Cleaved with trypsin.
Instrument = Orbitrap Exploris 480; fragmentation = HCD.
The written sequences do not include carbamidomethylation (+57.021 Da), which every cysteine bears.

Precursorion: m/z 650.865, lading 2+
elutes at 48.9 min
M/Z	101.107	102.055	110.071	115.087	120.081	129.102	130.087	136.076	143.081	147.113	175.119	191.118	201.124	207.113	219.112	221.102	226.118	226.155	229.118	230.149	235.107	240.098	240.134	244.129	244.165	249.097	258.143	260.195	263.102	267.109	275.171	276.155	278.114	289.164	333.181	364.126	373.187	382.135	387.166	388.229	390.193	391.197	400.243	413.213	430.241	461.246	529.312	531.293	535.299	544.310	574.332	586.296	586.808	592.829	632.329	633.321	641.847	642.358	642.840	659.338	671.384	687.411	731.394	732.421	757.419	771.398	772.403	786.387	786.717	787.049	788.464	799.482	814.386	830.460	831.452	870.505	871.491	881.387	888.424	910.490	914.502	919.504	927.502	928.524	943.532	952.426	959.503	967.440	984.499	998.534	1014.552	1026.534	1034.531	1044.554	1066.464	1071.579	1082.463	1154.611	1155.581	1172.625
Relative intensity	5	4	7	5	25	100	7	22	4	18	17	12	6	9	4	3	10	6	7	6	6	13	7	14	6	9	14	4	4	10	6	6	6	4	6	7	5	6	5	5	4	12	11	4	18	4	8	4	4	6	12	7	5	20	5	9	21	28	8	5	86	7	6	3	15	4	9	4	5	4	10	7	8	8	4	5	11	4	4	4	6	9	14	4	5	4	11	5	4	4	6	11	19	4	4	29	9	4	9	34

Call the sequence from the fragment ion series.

Precursor at m/z 650.865 and 2+, hence neutral mass 1299.715 Da.

y fragments, read from the C-terminus, starting with one water and one proton (19.018):
y1 175.119: +156.101 = R
y? 430.241: +255.122 = a gap of unknown composition
y? 529.312: +99.071 = V
y? 757.419: +228.107 = a gap consistent with D + L/I, or E + V, or M + P
y? 870.505: +113.086 = L/I
y? 1014.552: +144.047 = a gap consistent with G + S
y? 1071.579: +57.027 = G
y? 1172.625: +101.046 = T
The gap from the last y ion to the whole peptide (MH+) is 128.10, which corresponds to K

b series, reading in from the N-terminus, initial value a proton (1.007):
b2 230.149: +229.142 = a gap consistent with K + T
b? 544.310: +314.161 = a gap consistent with K + W
b? 659.338: +115.028 = D
b? 871.491: +212.153 = a gap consistent with L/I + V

Given the precursor mass, the b ion at 659.338 and the y ion at 529.312 break bonds that are 113.08 apart: L/I

These steps get as far as KTG[144.047 Da]LDLV[255.122 Da]R, leaving the gaps open. L = Leu or Ile.

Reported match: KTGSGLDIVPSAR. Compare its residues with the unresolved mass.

144.047 = SG (calculated 144.053)
255.122 = PSA (calculated 255.122)
Peptide mass: 1299.715 Da (calculated).

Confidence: high, 99%
Peak labels:
* 101.107 = a1
* 175.119 = y1
* 230.149 = b2
* 240.134 = internal SGL-18
* 258.143 = internal SGL
* 413.213 = b5-18
* 430.241 = y4
* 529.312 = y5
* 544.310 = b6
* 586.808 = y12^2+
* 642.358 = prec-17^2+
* 659.338 = b7
* 757.419 = y7
* 870.505 = y8
* 871.491 = b9
* 910.490 = y9-17
* 1014.552 = y10
* 1071.579 = y11
* 1154.611 = y12-18
* 1172.625 = y12
Probable co-eluting peptide: EHDMTILQTGR/2 at m/z 650.82, with b2 267.109, b3 382.135, y4 461.246, y5 574.332, y6 687.411, y7 788.464, y8 919.504, y9 1034.531